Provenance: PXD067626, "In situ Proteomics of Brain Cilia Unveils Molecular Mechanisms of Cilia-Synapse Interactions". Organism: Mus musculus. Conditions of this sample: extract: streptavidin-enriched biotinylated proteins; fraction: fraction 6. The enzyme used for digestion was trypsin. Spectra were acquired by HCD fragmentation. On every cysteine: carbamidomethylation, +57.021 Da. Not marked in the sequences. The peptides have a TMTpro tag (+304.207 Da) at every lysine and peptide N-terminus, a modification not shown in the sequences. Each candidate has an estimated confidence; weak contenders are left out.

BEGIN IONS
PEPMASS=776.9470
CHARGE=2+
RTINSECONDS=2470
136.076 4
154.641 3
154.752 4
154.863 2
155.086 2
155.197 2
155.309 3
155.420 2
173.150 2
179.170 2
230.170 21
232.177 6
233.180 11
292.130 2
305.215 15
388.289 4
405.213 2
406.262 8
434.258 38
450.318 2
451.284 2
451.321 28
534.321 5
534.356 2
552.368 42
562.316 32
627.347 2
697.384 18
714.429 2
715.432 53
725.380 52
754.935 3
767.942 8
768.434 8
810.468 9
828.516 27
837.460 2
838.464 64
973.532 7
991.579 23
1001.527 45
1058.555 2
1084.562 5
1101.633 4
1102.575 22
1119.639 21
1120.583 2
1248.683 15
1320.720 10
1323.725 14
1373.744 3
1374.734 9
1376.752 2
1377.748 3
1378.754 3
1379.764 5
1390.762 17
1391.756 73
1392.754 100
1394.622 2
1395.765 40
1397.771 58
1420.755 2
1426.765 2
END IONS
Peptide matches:
1. EQYLYTK, high
PTMs: only the fixed ones
Formula: C60[13C]14H115N11[15N]4O20
Error: +0.0 ppm
Explained intensity: 55%
Bonds covered: 6 of 6
Precursor neutral mass: 1551.879 Da
Stretches of unproven order: none
What each peak is: [(838.464, "b4+"), (715.432, "y3+"), (725.380, "b3+"), (1001.527, "b5+"), (552.368, "y2+"), (434.258, "b1+"), (562.316, "b2+"), (451.321, "y1+"), (828.516, "y4+"), (991.579, "y5+"), (1102.575, "b6+"), (1119.639, "y6+"), (697.384, "a3+"), (305.215, "intact tag"), (810.468, "a4+"), (406.262, "a1+"), (767.942, "parent-H2O++"), (768.434, "parent-NH3++"), (973.532, "a5+"), (1084.562, "b6-H2O+"), (534.321, "a2+"), (136.076, "immonium Y"), (1101.633, "y6-H2O+"), (292.130, "int(QY)"), (405.213, "int(QYL)"), (534.356, "y2-H2O+")]